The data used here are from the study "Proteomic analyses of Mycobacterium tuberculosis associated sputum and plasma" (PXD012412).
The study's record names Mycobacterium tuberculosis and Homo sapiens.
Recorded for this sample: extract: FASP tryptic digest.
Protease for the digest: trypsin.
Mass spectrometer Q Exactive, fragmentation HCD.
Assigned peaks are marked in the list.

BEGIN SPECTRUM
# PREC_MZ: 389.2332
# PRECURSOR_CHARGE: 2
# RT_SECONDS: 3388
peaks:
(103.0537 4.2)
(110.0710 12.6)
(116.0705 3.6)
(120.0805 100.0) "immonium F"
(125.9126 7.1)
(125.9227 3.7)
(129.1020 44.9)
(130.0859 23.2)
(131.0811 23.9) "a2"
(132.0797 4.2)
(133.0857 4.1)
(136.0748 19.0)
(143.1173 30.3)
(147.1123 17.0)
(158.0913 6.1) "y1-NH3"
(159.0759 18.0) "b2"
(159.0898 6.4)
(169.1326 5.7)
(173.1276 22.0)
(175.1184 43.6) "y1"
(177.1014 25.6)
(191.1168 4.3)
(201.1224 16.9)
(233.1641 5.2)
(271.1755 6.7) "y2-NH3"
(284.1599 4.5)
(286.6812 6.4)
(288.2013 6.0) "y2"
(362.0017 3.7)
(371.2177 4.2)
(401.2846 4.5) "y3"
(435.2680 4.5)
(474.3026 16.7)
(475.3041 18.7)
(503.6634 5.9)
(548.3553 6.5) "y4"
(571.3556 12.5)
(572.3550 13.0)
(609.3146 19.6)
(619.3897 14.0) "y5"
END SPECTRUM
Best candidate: SAAFLLR (prob. 0.85)
Chemical formula: C36H60N10O9 | Precursor error: -3.4 ppm | Intensity explained: 38% | Bond coverage: 5 of 6 | Precursor neutral mass: 776.452 Da